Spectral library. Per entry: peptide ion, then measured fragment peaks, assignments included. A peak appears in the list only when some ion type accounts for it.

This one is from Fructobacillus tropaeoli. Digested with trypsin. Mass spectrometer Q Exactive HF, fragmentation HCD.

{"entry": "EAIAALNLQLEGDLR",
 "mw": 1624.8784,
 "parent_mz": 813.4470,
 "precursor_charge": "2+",
 "peak_mz": [86.097, 201.087, 288.203, 314.171, 296.160, 456.246, 367.197, 385.210, 460.249, 256.165, 173.092, 185.128, 438.233, 175.119, 589.290, 183.076, 157.133, 702.377, 428.250, 143.082, 228.134, 102.055, 327.202, 830.445, 101.072, 84.045, 370.208, 299.172, 286.178, 569.323, 357.214, 242.150, 403.226],
 "relInt": [100, 61, 52, 29, 20, 19, 19, 18, 16, 15, 15, 14, 12, 12, 10, 10, 9, 8, 8, 7, 7, 6, 6, 4, 4, 4, 4, 4, 3, 3, 3, 3, 2],
 "ion": ["immonium L/I", "b2", "y2", "b3", "b3-H2O", "b5", "b4-H2O", "b4", "y4", "int(AIA)", "a2", "int(AI)", "b5-H2O", "y1", "y5", "b2-H2O", "int(AI-CO)", "y6", "a5", "int(AA)", "int(LN)", "a1", "int(AIAA)", "y7", "immonium Q", "immonium E-H2O", "int(AALN)", "int(ALN)", "a3", "b6", "a4", "int(LQ)", "y3"]}
Conf.: 99%

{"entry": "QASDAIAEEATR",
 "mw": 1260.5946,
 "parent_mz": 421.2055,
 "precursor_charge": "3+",
 "peak_mz": [86.097, 84.045, 476.246, 102.055, 347.204, 175.119, 605.290, 676.329, 473.200, 173.092, 385.136, 201.087, 455.189, 274.104, 276.167, 384.148, 155.081, 200.104, 101.071, 345.140, 329.194, 456.177, 458.234, 402.163, 259.140, 158.093, 74.061, 183.077, 172.108, 587.281, 330.179, 112.087, 182.092, 203.066, 330.130, 269.124, 256.093],
 "relInt": [100, 22, 20, 20, 18, 17, 12, 11, 11, 10, 10, 10, 8, 7, 7, 6, 6, 6, 6, 6, 6, 5, 5, 5, 5, 4, 4, 3, 3, 3, 3, 2, 2, 2, 2, 2, 2],
 "ion": ["immonium L/I", "immonium E-H2O", "y4", "immonium E", "y3", "y1", "y5", "y6", "b5", "int(AT)", "b4-NH3", "int(AE)", "b5-H2O", "int(ASD)", "y2", "b4-H2O", "int(AT-H2O)", "b2", "a1", "int(ASDA)", "y3-H2O", "b5-NH3", "y4-H2O", "b4", "a3", "y1-NH3", "immonium T", "b2-NH3", "a2", "y5-H2O", "y3-NH3", "immonium R-NH3", "b2-H2O", "int(SD)", "int(AEE)", "b3-H2O", "int(ASD-H2O)"]}
Conf.: 99%

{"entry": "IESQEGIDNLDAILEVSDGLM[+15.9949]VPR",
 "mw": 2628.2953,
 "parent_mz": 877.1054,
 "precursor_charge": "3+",
 "peak_mz": [86.097, 272.172, 243.134, 72.081, 215.139, 175.119, 371.241, 688.377, 518.276, 70.066, 624.380, 458.191, 102.055, 101.071, 227.176, 84.045, 201.124, 229.119, 157.134, 300.157, 216.098, 454.278, 185.129, 890.438, 803.404, 757.375, 87.056, 826.448, 199.181, 631.358, 255.145, 343.160, 342.203, 587.268, 644.291, 356.219, 230.078, 440.218, 345.140, 318.149, 260.089, 187.108, 567.364, 286.142, 187.072],
 "relInt": [100, 24, 19, 16, 7, 6, 6, 6, 5, 4, 4, 4, 3, 3, 3, 3, 3, 3, 2, 2, 2, 2, 2, 2, 2, 2, 2, 2, 2, 2, 2, 2, 2, 2, 2, 2, 2, 1, 1, 1, 1, 1, 1, 1, 1],
 "ion": ["immonium L/I", "y2", "b2", "immonium V", "a2", "y1", "y3", "y6", "y4", "immonium P", "y6-CH4SO", "int(DNLD)", "immonium E", "immonium Q", "int(IL)", "immonium E-H2O", "int(ID-CO)", "int(ID)", "int(AI-CO)", "int(EGI)", "int(SQ)", "y4-CH4SO", "int(AI)", "y8", "y7", "b7", "immonium N", "y8-CH4SO", "int(IL-CO)", "y5", "y2-NH3", "int(IDN)", "int(LEV)", "b5", "b6", "int(ILE)", "int(DN)", "b4-H2O", "int(ESQ)", "int(GLM[+15.9949])", "int(SDG)", "int(VS)", "y5-CH4SO", "int(GID)", "int(EG)"]}
Conf.: 99%